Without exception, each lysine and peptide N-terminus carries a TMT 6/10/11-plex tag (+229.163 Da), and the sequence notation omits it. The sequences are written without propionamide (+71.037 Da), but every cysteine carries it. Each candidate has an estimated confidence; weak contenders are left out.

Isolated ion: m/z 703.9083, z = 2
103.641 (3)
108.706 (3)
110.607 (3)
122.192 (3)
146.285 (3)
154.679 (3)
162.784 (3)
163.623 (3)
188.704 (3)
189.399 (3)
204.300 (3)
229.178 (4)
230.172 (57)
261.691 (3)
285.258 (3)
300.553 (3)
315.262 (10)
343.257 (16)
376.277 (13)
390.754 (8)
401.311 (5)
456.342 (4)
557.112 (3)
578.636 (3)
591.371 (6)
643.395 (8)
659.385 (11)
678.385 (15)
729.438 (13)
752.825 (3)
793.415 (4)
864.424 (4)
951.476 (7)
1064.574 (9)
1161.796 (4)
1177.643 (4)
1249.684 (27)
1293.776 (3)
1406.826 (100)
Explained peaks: y1 = 376.277, y3 = 678.385, y4 = 793.415, y6 = 951.476, y7 = 1064.574, b1 = 343.257, b2 = 456.342, b5 = 729.438, a1 = 315.262, parent = 1406.826, whole tag = 230.172
Proposed peptide: LLTGDCQK, probability 98%
Modifications: only the fixed ones
Molecular formula: C55[13C]8H109N13[15N]2O18S
Backbone bonds with an ion: 5 of 7
From protein: Glutamate-rich WD repeat-containing protein 1 (Grwd1, Q810D6)
Protein's organism: Mus musculus
Residues whose order the peaks leave open: T3-G4, C6-Q7

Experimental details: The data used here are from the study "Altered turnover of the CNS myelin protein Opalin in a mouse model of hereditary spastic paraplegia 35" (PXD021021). The specimen is from Mus musculus. The sample: material: brain myelin; mixed conditions: wild type and FA2H knockout at 6, 13 and 17 months. Digestion of the proteins employed trypsin. Run on LTQ Orbitrap Velos. These are deconvoluted peaks, so an ion of higher charge, the precursor included, can appear at its 1+ m/z.